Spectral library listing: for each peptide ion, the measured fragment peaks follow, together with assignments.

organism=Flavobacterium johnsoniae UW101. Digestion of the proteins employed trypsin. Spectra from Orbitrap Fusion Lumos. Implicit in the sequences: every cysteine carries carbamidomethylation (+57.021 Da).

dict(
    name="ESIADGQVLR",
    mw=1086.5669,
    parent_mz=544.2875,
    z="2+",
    mz_array=[110.070, 126.054, 129.101, 157.133, 159.075, 171.075, 173.128, 175.118, 181.060, 185.127, 186.086, 187.070, 189.086, 198.087, 199.070, 201.122, 217.081, 243.108, 266.148, 271.175, 284.159, 285.156, 288.202, 294.144, 300.154, 301.113, 312.154, 330.164, 354.139, 355.196, 370.243, 372.150, 383.191, 387.269, 400.181, 471.217, 498.216, 498.301, 515.327, 555.321, 572.348, 669.365, 670.352, 679.386, 687.374, 740.400, 741.393, 758.411, 768.393, 871.494, 958.526],
    intensity_array=[12, 19, 14, 31, 11, 51, 71, 135, 31, 36, 18, 18, 77, 14, 174, 28, 122, 10, 92, 22, 88, 13, 92, 109, 35, 25, 224, 31, 16, 13, 17, 23, 43, 85, 18, 21, 15, 12, 46, 28, 697, 26, 30, 10, 733, 59, 40, 999, 14, 189, 37],
    ann=["", "", "", "IA-CO internal", "AD-CO internal", "", "SI-CO internal", "y1", "", "IA internal", "GQ internal", "AD internal", "a2", "", "b2-H2O", "SI internal", "b2", "", "", "y2-NH3", "", "GQV internal", "y2", "", "IAD internal", "DGQ internal", "b3-H2O", "b3", "", "", "y3-NH3", "ADGQ internal", "b4-H2O", "y3", "DGQV internal", "", "b5-H2O", "y4-NH3", "y4", "y5-NH3", "y5", "y6-H2O", "y6-NH3", "", "y6", "y7-H2O", "", "y7", "", "y8", "y9"]
)
How sure: high, 99%

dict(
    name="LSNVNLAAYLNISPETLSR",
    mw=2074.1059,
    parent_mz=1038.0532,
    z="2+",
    mz_array=[163.139, 175.118, 178.221, 184.686, 186.123, 189.902, 200.138, 201.122, 202.081, 214.118, 220.386, 228.133, 240.133, 270.142, 296.195, 297.154, 299.170, 301.150, 306.144, 315.165, 318.336, 327.202, 341.216, 351.201, 370.203, 386.236, 391.198, 404.794, 414.233, 415.192, 441.244, 462.234, 476.280, 483.256, 494.223, 511.249, 527.278, 528.272, 564.271, 624.333, 641.358, 664.619, 685.346, 702.373, 754.377, 772.391, 789.406, 902.489, 903.482, 999.510, 1016.531, 1119.650, 1129.613, 1131.604, 1292.677, 1346.688, 1363.711, 1417.737, 1434.748, 1547.829, 1604.318, 1661.871, 1710.430],
    intensity_array=[65, 258, 63, 67, 195, 62, 86, 99, 181, 135, 60, 327, 115, 113, 68, 114, 129, 136, 95, 297, 86, 101, 121, 123, 94, 155, 99, 82, 138, 101, 101, 98, 259, 95, 107, 241, 78, 185, 93, 97, 150, 89, 145, 407, 89, 103, 836, 256, 125, 114, 801, 99, 781, 79, 911, 98, 887, 177, 999, 297, 92, 367, 92],
    ann=["", "y1", "", "", "NV-CO internal", "", "NL-CO internal", "b2", "SN internal", "NV internal", "", "NL internal", "", "", "", "b3-H2O", "NLA internal", "SNV internal", "AAY internal", "b3", "", "VNL internal", "LNI internal", "", "NLAA internal", "a4", "", "", "b4", "SNVN internal", "NVNL internal", "AYLN internal", "y4", "", "", "b5-NH3", "", "b5", "", "b6-NH3", "b6", "", "y6-NH3", "y6", "", "", "y7", "y8", "", "y9-NH3", "y9", "", "y10", "", "y11", "y12-NH3", "y12", "", "y13", "y14", "", "y15", ""]
)
How sure: high, 99%